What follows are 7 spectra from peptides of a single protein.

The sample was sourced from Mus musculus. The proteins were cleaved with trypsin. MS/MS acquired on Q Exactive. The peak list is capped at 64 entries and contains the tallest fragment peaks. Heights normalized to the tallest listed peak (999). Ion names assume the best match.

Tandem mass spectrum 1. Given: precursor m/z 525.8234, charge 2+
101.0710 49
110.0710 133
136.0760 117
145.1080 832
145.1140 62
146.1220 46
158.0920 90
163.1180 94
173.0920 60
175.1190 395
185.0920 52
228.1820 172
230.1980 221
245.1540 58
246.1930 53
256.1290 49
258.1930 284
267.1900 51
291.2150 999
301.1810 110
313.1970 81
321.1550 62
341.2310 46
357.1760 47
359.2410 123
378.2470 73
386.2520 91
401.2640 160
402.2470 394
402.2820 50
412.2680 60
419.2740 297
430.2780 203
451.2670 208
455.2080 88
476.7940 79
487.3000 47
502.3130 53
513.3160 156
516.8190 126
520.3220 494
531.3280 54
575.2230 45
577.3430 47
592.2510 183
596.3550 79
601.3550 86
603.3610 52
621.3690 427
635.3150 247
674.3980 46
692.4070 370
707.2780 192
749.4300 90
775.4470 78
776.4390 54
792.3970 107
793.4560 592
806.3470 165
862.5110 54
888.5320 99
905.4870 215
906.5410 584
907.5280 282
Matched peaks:
101.0710  imm(Q)
145.1080  tag ion
173.0920  int TA
230.1980  a1
258.1930  b1
291.2150  y1
341.2310  b2-H2O
359.2410  b2
401.2640  y2-H2O
402.2470  y2-NH3
402.2820  a3
412.2680  b3-H2O
419.2740  y2
430.2780  b3
502.3130  y3-H2O
513.3160  b4-H2O
516.8190  parent-H2O 2+
520.3220  y3
531.3280  b4
603.3610  y4-H2O
621.3690  y4
674.3980  y5-H2O
692.4070  y5
775.4470  y6-H2O
793.4560  y6
Sequence: (+144.10)-LTATTQK(+144.10)
Probability: 99%
Competing matches: none

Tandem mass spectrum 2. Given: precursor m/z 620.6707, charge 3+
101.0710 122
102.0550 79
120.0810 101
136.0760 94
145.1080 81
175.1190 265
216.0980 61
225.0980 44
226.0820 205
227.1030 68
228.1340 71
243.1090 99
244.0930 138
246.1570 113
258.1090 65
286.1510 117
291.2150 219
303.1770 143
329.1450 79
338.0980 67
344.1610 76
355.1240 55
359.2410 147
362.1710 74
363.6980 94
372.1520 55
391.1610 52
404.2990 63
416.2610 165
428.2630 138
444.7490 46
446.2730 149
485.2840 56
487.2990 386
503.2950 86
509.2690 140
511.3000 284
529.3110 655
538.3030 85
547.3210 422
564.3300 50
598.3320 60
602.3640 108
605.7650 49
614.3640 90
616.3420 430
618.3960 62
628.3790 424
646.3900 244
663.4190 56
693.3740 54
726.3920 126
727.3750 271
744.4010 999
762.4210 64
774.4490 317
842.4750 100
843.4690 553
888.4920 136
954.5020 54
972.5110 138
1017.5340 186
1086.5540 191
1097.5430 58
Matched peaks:
101.0710  imm(Q)
102.0550  imm(E)
145.1080  tag ion
175.1190  y1
216.0980  int NE-CO
226.0820  int NE-H2O
228.1340  int VQ
243.1090  int QN
244.0930  int NE
246.1570  b1
258.1090  int QE
286.1510  y2-NH3
303.1770  y2
329.1450  int QEA
359.2410  b2
363.6980  y6-H2O 2+
372.1520  int QNE
416.2610  y3
428.2630  b3-H2O
446.2730  b3
487.2990  y4
529.3110  b4-H2O
547.3210  b4
598.3320  y5-H2O
616.3420  y5
618.3960  a5
628.3790  b5-H2O
646.3900  b5
726.3920  y6-H2O
727.3750  y6-NH3
744.4010  y6
774.4490  b6
843.4690  y7
888.4920  b7
954.5020  y8-H2O
972.5110  y8
1017.5340  b8
1086.5540  y9
Sequence: (+144.10)-TLSTVQNEVQEALQR
Probability: 99%
Competing matches: none

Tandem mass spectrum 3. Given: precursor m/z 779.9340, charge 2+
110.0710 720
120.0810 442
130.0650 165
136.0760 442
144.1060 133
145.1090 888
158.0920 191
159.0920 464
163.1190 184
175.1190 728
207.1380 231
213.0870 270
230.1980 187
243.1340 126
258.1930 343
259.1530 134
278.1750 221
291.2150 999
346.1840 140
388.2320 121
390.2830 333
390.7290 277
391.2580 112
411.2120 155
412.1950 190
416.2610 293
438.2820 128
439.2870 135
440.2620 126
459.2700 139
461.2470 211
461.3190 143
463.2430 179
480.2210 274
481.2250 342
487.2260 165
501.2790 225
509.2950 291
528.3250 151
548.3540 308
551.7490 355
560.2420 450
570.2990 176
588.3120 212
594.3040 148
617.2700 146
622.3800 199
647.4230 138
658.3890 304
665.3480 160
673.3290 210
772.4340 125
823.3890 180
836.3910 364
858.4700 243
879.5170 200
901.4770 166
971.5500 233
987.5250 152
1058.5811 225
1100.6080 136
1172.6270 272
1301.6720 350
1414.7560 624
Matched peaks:
145.1090  tag ion
158.0920  y1-NH3
175.1190  y1
230.1980  a1
258.1930  b1
416.2610  y3
501.2790  b3
570.2990  b4-H2O
588.3120  b4
658.3890  y5
772.4340  b6
858.4700  y7
901.4770  b7
971.5500  y8
1058.5811  y9
1172.6270  y10
1301.6720  y11
Sequence: (+144.10)-LENSLAELEQLR
Probability: 99%
Competing matches: none

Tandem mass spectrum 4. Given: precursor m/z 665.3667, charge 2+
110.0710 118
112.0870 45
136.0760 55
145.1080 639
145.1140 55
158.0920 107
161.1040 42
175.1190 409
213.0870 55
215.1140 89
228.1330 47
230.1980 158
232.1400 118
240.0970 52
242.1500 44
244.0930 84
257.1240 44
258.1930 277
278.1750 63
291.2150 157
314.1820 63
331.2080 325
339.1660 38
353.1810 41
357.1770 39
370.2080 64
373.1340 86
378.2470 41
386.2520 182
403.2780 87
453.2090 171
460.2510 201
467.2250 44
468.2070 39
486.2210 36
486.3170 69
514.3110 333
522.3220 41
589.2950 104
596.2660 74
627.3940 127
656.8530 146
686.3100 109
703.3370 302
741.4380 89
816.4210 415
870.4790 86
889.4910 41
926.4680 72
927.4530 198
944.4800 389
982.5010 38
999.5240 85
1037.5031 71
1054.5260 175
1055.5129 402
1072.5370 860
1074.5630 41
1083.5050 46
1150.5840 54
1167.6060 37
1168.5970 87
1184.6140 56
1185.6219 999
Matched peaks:
112.0870  imm(R-NH3)
145.1080  tag ion
158.0920  y1-NH3
175.1190  y1
215.1140  y2-NH3
228.1330  int LN
230.1980  a1
232.1400  y2
242.1500  int QL
244.0930  int NE
257.1240  int QQ
258.1930  b1
314.1820  y3-NH3
331.2080  y3
339.1660  int LNE-H2O
357.1770  int LNE
370.2080  int QQL
373.1340  int NEE
386.2520  b2
460.2510  y4
486.2210  int LNEE
486.3170  a3
514.3110  b3
589.2950  y5
627.3940  b4
656.8530  parent-NH3 2+
686.3100  y6-NH3
703.3370  y6
741.4380  b5
816.4210  y7
870.4790  b6
926.4680  y8-H2O
927.4530  y8-NH3
944.4800  y8
982.5010  b7-NH3
999.5240  b7
1054.5260  y9-H2O
1055.5129  y9-NH3
1072.5370  y9
Sequence: (+144.10)-IQQLNEEVGR
Probability: 99%
Competing matches: none

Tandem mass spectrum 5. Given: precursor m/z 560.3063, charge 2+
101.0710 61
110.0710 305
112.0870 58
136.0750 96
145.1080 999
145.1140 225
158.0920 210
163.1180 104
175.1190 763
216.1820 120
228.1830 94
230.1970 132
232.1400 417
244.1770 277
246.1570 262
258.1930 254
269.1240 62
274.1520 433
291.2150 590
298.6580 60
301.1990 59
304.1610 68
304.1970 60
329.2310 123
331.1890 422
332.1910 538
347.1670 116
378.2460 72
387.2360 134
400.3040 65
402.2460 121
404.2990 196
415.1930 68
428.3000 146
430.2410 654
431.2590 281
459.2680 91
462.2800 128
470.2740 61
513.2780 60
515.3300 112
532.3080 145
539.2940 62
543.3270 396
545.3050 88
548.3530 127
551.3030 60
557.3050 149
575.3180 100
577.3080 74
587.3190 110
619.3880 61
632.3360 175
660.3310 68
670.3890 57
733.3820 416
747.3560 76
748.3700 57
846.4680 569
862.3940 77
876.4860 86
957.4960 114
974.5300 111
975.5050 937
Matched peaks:
101.0710  imm(Q)
112.0870  imm(R-NH3)
145.1080  tag ion
158.0920  y1-NH3
175.1190  y1
246.1570  a1
274.1520  b1
304.1610  y2
387.2360  b2
415.1930  y3-NH3
470.2740  b3-H2O
545.3050  y4
551.3030  parent-H2O 2+
557.3050  b4-H2O
575.3180  b4
632.3360  y5
670.3890  b5-H2O
733.3820  y6
846.4680  y7
Sequence: (+144.10)-EITSLQER
Probability: 90%
Competing matches: none

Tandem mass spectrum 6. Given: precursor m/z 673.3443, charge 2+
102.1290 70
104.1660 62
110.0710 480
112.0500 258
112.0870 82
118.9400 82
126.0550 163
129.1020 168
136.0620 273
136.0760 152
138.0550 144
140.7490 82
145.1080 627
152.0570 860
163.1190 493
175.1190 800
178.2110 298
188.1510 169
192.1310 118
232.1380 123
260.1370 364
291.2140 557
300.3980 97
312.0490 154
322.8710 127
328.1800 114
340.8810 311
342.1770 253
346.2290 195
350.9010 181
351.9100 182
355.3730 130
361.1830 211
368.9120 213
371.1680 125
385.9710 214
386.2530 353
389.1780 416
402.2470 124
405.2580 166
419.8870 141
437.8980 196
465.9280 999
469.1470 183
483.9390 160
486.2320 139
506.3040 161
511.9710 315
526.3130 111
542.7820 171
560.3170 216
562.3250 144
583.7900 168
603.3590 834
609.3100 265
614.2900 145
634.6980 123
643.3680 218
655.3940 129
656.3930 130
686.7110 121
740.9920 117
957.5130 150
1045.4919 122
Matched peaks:
145.1080  tag ion
260.1370  b1
291.2140  y1
361.1830  a2
371.1680  b2-H2O
389.1780  b2
405.2580  y2
486.2320  b3
506.3040  y3
603.3590  y4
614.2900  b4
957.5130  y7
Sequence: (+144.10)-DEPQEPTNK(+144.10)
Probability: 99%
Competing matches: none

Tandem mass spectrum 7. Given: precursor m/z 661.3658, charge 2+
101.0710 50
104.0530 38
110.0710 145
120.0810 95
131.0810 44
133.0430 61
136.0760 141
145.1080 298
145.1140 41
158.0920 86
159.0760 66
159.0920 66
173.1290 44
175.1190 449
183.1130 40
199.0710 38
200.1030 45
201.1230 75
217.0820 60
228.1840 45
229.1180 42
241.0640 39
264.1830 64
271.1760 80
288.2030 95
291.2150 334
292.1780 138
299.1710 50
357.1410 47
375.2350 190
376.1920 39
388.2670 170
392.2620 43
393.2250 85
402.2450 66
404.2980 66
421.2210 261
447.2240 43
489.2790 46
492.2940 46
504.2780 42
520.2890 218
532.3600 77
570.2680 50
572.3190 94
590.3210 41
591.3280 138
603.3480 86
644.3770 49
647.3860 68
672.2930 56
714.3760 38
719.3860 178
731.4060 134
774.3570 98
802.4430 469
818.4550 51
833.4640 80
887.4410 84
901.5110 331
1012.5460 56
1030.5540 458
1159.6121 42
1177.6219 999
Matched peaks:
101.0710  imm(Q)
120.0810  imm(F)
145.1080  tag ion
158.0920  y1-NH3
173.1290  int SL-CO
175.1190  y1
183.1130  int SL-H2O
199.0710  int ES-H2O
200.1030  int AQ
201.1230  int SL
217.0820  int ES
229.1180  int EV
264.1830  a1
271.1760  y2-NH3
288.2030  y2
292.1780  b1
299.1710  int VAQ
375.2350  y3
393.2250  a2
421.2210  b2
492.2940  a3
504.2780  y4
520.2890  b3
591.3280  b4
603.3480  y5
714.3760  y6-NH3
719.3860  b5
731.4060  y6
802.4430  y7
818.4550  b6
901.5110  y8
1012.5460  y9-H2O
1030.5540  y9
Sequence: (+144.10)-FEVAQVESLR
Probability: 99%
Competing matches: none

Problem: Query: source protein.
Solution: Nucleoprotein TPR (Tpr, F6ZDS4).